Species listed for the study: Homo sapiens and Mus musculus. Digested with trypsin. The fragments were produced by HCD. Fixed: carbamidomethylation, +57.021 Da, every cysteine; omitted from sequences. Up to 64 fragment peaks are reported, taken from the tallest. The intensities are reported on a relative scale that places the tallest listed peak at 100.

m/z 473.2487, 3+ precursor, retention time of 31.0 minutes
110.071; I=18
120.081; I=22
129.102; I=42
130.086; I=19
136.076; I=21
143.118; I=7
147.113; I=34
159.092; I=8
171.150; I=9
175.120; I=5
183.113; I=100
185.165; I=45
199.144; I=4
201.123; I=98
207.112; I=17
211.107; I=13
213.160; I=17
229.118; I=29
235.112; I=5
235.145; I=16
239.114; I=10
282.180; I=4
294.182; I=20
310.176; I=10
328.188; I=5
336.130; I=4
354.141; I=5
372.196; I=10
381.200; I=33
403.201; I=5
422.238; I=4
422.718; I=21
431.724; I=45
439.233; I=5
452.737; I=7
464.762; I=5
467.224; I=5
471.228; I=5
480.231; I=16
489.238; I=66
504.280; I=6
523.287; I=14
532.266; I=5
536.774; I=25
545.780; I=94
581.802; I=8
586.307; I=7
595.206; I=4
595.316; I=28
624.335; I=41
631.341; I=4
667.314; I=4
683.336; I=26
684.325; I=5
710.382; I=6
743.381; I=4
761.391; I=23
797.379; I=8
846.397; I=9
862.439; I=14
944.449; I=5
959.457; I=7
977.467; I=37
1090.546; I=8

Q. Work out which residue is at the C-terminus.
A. That is lysine (K).

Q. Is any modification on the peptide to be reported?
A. Nope.

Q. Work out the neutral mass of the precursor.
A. Neutral mass: 1416.724 Da; formula: (m/z − 1.00728) × 3.

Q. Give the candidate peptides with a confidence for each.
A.
* EVVLDTHTTQFK (99%)

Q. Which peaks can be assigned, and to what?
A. 201.123 = a2; 545.780 = y9++; 489.238 = y8++; 185.165 = int VL-CO; 431.724 = y7++; 129.102 = y1-H2O; 624.335 = y5; 977.467 = y8; 147.113 = y1; 381.200 = y6++; 229.118 = b2; 595.316 = y10++; 536.774 = y9-H2O++; 761.391 = y6; 120.081 = immonium F; 422.718 = y7-H2O++; 294.182 = y2; 130.086 = y1-NH3; 110.071 = immonium H; 213.160 = int VL; 480.231 = y8-H2O++; 523.287 = y4; 862.439 = y7; 211.107 = b2-H2O; 239.114 = int TH; 310.176 = b3-H2O; 372.196 = y6-H2O++; 171.150 = int VV-CO; 1090.546 = y9; 586.307 = y10-H2O++; 959.457 = y8-H2O; 328.188 = b3; 467.224 = int LDTH; 354.141 = int DTH; 199.144 = int VV; 743.381 = y6-H2O; 336.130 = int DTH-H2O; 422.238 = y3

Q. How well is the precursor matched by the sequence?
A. Theoretical m/z = 473.2489, thus error = -0.4 ppm.